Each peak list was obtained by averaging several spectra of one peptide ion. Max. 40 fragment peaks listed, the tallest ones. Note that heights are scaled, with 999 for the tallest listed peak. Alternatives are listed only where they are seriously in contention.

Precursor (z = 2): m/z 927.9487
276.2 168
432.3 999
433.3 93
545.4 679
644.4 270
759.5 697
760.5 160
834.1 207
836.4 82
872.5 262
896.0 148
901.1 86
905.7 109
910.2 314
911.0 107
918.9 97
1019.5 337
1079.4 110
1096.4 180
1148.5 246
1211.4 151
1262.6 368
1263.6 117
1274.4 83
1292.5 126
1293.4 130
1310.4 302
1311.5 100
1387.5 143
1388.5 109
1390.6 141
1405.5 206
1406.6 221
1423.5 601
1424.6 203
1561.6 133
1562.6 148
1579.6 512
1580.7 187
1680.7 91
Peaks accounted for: y4 (432.3) | y7 (759.5) | y5 (545.4) | b12 (1423.5) | b14 (1579.6) | y11 (1262.6) | y9 (1019.5) | b11 (1310.4) | y6 (644.4) | y8 (872.5) | y10 (1148.5) | b12-NH3 (1406.6) | y14^2 (834.1) | b12-H2O (1405.5) | b12+i (1424.6) | b14+i (1580.7) | b9 (1096.4) | y2 (276.2) | b10 (1211.4) | b14-NH3 (1562.6) | y12 (1390.6) | b14-H2O (1561.6) | b11-NH3 (1293.4) | b11-H2O (1292.5) | y11+i (1263.6) | b9-NH3 (1079.4) | b11+i (1311.5) | precursor-H2O^2 (918.9) | y4+i (433.3) | b15 (1680.7) | b7 (836.4)
Possible identities:
1) STFEQNEM[Oxidation]IDVIGVTR [99%]
Elemental formula: C78H127N21O29S
Calculated monoisotopic mass: 1853.8829 Da
Intensity explained: 87%

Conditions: Sample: Schizosaccharomyces pombe. Fragmentation | CID. MS2 resolution: low (0.5 m/z tolerance).